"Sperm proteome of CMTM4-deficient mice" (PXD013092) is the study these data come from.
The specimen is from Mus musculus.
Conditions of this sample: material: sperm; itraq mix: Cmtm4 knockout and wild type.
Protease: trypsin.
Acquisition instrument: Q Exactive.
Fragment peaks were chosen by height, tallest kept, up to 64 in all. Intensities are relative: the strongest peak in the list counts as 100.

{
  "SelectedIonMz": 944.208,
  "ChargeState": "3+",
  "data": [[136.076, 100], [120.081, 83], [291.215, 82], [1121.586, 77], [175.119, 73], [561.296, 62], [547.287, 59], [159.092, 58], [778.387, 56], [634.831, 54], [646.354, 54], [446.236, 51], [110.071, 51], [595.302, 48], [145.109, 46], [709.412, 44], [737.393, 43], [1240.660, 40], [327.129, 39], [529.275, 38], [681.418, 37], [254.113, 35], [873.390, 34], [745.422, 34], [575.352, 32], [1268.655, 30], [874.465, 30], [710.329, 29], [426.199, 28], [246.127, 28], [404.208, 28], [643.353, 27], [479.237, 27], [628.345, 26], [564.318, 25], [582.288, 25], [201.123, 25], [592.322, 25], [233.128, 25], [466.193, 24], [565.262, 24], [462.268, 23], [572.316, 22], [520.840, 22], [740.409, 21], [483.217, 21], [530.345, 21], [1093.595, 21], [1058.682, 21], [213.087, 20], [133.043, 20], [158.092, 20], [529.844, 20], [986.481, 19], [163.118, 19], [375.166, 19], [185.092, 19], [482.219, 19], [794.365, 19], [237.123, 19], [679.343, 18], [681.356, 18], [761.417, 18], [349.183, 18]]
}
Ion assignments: 175.119 y(1) | 462.268 y(4) | 575.352 y(5) | 761.417 y(7) | 1058.682 b(7) | 529.844 b(7)^2 | 158.092 y(1)-NH3 | 520.840 b(7)-H2O^2 | 145.109 cleaved tag | 530.345 b(7)^2 13C
Leading candidate: [+144.1021]-K[+144.1021]IISLSQLLQEDSLNVADLSSLR - low, 60%
Observed mass: 2829.602 Da